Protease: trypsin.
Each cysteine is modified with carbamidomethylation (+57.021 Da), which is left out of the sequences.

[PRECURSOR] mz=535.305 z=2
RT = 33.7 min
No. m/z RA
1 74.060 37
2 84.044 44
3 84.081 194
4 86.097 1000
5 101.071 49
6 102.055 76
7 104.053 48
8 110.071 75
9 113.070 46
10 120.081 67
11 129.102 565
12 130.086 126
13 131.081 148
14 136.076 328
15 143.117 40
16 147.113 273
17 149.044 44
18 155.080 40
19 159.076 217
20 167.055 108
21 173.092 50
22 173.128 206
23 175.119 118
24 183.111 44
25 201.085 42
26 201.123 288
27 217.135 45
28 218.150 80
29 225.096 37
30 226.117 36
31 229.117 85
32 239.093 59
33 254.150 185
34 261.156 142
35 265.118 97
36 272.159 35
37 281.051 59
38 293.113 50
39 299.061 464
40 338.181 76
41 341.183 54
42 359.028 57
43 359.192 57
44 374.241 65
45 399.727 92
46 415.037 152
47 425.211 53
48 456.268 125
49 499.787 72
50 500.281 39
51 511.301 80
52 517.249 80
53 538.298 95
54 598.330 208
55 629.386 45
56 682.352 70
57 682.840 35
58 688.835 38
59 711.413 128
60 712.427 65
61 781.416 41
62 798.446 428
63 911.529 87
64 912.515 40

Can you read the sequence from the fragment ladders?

Precursor at m/z 535.305 and 2+, hence neutral mass 1068.595 Da.

y ladder as read from the C-terminus, with water plus a proton (19.018) as the base:
y1 147.113: +128.095 = K
y2 261.156: +114.043 = N
y3 374.241: +113.085 = L/I
y4 511.301: +137.060 = H
y5 598.330: +87.029 = S
y6 711.413: +113.083 = L/I
y7 798.446: +87.033 = S
y8 911.529: +113.083 = L/I
Step from the last y ion to MH+: 158.07 = a gap that could be A + S, or G + T

b series, reading in from the N-terminus, initial value a proton (1.007):
b2 159.076: +158.069 = a gap that could be A + S, or G + T
b3 272.159: +113.083 = L/I
b4 359.192: +87.033 = S

These steps get as far as <158.069>LSLSHLNK, leaving the gaps open. Any L could be I.

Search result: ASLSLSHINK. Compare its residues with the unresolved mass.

- AS: calculated 158.069, observed 158.069
The whole peptide comes to 1068.593 Da, against 1068.595 measured.

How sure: very strong
Peak assignments: 84.081 = K-NH3 immonium | 86.097 = L/I immonium | 110.071 = H immonium | 129.102 = y1-H2O+ | 130.086 = y1-NH3+ | 131.081 = a2+ | 147.113 = y1+ | 159.076 = b2+ | 173.128 = int SL-CO | 183.111 = int SL-H2O | 201.123 = int SL | 225.096 = int SH | 254.150 = b3-H2O+ | 261.156 = y2+ | 272.159 = b3+ | 338.181 = int LSH | 341.183 = b4-H2O+ | 359.192 = b4+ | 374.241 = y3+ | 399.727 = y7++ | 425.211 = int SLSH | 456.268 = y8++ | 499.787 = y9++ | 511.301 = y4+ | 598.330 = y5+ | 711.413 = y6+ | 781.416 = y7-NH3+ | 798.446 = y7+ | 911.529 = y8+